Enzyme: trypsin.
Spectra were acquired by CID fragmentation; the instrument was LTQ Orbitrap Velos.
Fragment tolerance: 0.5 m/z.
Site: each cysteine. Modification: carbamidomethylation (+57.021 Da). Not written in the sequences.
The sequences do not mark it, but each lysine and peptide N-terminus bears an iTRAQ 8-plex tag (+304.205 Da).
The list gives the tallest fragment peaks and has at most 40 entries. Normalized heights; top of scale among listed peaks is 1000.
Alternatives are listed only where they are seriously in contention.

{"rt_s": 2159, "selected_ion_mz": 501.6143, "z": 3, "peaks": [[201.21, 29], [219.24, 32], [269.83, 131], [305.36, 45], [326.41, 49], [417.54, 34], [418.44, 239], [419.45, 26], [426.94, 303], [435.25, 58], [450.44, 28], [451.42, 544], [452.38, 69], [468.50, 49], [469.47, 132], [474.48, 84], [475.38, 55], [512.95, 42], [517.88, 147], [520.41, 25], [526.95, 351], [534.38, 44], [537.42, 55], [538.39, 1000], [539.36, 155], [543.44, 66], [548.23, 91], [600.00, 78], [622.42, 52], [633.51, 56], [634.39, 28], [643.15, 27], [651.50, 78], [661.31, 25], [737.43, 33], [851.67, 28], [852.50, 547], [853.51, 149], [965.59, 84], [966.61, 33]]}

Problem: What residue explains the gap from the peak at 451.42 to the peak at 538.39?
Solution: gap=86.97; residue=serine (S); residue mass=87.03

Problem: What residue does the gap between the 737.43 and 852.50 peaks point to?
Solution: The step is 115.07; aspartate (D) has residue mass 115.03 and matches it.

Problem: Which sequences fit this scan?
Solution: LGM[Oxidation]DDLSK (secure, 99%)

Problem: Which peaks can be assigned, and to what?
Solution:
y2++	269.83
y3++	326.41
b1	418.44
b1 iso1	419.45
b5++	426.94
y1	451.42
y1 iso1	452.38
b6-H2O++	474.48
b7-H2O++	517.88
y2-H2O	520.41
b7++	526.95
y7-H2O++	534.38
y2	538.39
y2 iso1	539.36
y7++	543.44
b3	622.42
y3-H2O	633.51
y3-H2O iso1	634.39
y3	651.50
b4	737.43
b5	852.50
b5 iso1	853.51
b6	965.59
b6 iso1	966.61

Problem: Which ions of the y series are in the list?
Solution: y1, y2, y3 and y7.

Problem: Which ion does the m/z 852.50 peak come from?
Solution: m/z 852.50 is b5: the first 5 residues (LGMDD), charge 1+.